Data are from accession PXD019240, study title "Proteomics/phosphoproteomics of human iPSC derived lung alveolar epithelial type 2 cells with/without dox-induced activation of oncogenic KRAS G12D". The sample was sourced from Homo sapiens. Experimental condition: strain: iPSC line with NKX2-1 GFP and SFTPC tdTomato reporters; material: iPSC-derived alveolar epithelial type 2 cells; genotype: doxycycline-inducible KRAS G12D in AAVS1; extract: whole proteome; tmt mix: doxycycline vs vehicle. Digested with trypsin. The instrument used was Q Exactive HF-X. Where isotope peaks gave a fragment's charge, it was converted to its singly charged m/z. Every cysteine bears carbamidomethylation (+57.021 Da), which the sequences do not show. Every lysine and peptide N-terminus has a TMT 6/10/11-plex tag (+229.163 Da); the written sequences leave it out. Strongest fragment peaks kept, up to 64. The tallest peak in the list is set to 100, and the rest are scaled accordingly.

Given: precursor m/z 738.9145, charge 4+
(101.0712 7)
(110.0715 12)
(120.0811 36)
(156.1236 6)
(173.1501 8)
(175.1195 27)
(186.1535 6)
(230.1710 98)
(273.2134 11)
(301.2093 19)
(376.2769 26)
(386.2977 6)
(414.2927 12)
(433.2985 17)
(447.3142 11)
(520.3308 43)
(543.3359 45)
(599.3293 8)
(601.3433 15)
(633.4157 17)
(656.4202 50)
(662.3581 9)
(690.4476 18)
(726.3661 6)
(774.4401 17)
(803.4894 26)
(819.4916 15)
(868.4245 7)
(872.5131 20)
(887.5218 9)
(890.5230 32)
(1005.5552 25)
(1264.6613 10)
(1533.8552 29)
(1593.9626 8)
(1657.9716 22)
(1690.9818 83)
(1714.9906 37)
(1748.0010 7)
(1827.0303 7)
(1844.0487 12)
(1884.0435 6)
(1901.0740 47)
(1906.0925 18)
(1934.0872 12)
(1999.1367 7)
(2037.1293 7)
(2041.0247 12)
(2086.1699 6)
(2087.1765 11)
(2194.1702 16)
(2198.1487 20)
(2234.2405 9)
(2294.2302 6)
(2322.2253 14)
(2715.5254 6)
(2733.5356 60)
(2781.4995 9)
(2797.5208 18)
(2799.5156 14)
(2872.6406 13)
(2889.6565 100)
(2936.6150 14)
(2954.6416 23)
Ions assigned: y1 (175.1195), y4 (690.4476), y5 (819.4916), b1 (301.2093), b2 (414.2927), b3 (543.3359), b4 (656.4202), b5 (803.4894), b6 (890.5230), y11-CH4SO (1657.9716), y12-CH4SO (1714.9906), y15-CH4SO (1999.1367), y16-CH4SO (2086.1699), b6-H2O (872.5131), a1 (273.2134), a2 (386.2977), int. PAKTM[Oxidation] (774.4401), Imm-Q (101.0712), Imm-F (120.0811), tag ion (230.1710), y16-CH4SO isotope (2087.1765)
Assignment: AIELFSVGQGPAKTM[Oxidation]EEASKR (90%)
Modified residues: oxidation on M15
Formula: C121[13C]12H221N30[15N]3O39S
Error: -2.4 ppm
Matched intensity: 39%
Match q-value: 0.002
Protein: Glycylpeptide N-tetradecanoyltransferase 1 (NMT1, P30419)
Protein's organism: Homo sapiens